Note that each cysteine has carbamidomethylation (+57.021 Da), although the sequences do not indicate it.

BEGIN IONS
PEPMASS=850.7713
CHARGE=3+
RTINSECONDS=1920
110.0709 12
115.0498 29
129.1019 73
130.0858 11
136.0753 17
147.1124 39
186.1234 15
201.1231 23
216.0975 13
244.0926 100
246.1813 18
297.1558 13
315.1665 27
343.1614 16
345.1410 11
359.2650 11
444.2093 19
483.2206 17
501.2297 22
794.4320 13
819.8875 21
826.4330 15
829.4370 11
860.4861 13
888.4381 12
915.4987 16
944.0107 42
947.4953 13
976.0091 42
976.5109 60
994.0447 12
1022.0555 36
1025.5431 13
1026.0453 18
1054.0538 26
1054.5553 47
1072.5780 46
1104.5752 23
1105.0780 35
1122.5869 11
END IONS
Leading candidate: GGEVTGVGGGKPFREPTPYGM[Oxidation]TLVK, probability 99%
Modified residues: oxidation on M21 | Formula: C113H180N30O35S | Calculated mass: 2549.2948 Da | Error: -1.1 ppm | Explained intensity: 90% | Cleavages seen: 13 of 24 | Order not fixed by the main ion series: G9-K11, P12-E15, T17-T22
Peak annotations: y1 at 147.1124, y2 at 246.1813, y3 at 359.2650, y9 at 1025.5431, y10 at 1122.5869, y14²⁺ at 826.4330, y17²⁺ at 947.4953, y18²⁺ at 976.0091, y20²⁺ at 1054.0538, y21²⁺ at 1104.5752, b2 at 115.0498, b3 at 244.0926, b4 at 343.1614, b5 at 444.2093, b6 at 501.2297, y1-H2O at 129.1019, y1-NH3 at 130.0858, y8-CH4SO at 860.4861, y14-CH4SO²⁺ at 794.4320, y17-CH4SO²⁺ at 915.4987, y18-CH4SO²⁺ at 944.0107, y20-CH4SO²⁺ at 1022.0555, y21-CH4SO²⁺ at 1072.5780, b6-H2O at 483.2206, a3 at 216.0975, a4 at 315.1665, precursor-CH4SO³⁺ at 829.4370, GK internal at 186.1234, VT internal at 201.1231, imm Y at 136.0753, y18²⁺ M+1 at 976.5109, y20²⁺ M+1 at 1054.5553, y21²⁺ M+1 at 1105.0780

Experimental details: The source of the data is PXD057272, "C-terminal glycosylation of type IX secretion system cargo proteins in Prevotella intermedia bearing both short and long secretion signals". The sample analysed here came from Prevotella intermedia ATCC 25611 = DSM 20706. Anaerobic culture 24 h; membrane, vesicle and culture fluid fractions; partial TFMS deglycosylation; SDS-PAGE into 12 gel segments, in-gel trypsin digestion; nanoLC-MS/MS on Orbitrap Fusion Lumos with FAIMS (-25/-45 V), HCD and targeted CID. Recorded for this sample: strain: ATCC 25611; medium: brain-heart infusion and tryptic soy broth with hemin, vitamin K and cysteine; time: 24 h growth. Proteins were proteolysed with trypsin. Run on Orbitrap Fusion Lumos.